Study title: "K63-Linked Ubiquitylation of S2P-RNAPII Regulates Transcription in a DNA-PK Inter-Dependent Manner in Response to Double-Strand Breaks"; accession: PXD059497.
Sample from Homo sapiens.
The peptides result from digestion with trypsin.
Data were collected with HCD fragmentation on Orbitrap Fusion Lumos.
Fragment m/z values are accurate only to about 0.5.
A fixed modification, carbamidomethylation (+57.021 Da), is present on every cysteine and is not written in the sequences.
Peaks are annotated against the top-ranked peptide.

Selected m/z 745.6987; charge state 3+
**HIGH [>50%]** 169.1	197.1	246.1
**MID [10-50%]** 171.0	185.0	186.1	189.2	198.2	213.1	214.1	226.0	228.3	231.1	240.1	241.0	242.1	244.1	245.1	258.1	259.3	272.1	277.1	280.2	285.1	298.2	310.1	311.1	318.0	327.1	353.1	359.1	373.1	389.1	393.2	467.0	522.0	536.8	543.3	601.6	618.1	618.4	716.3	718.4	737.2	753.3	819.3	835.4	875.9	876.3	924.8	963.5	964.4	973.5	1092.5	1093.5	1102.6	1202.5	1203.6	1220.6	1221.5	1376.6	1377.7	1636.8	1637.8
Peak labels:
y_2 +VK: 246.1
y_5 +TRD: 618.4
y_5++: 310.1
y_8 +ETD: 963.5
y_9 +E: 1092.5
y_10 +Q: 1220.6
y_12 +GV: 1376.6
y_13++ +E: 753.3
y_14 +M: 1636.8
y_14++: 819.3
y_15++ +I: 875.9
y_16++ +V: 924.8
y_17++ +P: 973.5
b_2 +TS: 189.2
y_6-NH3: 716.3
y_17-H2O++: 964.4
b_2-H2O: 171.0
b_3-H2O: 272.1
y_9 M+1: 1093.5
y_10 M+1: 1221.5
Possible peptides:
1. TSTPVIMEGVQEETDTRDVK: almost certain, 99%
Chemical formula: C92H155N25O37S; Calculated mass: 2234.0736 Da; Precursor error: +0.3 ppm; Matched intensity: 33%; Bonds covered: 12 of 19; Neutral mass: 2234.074 Da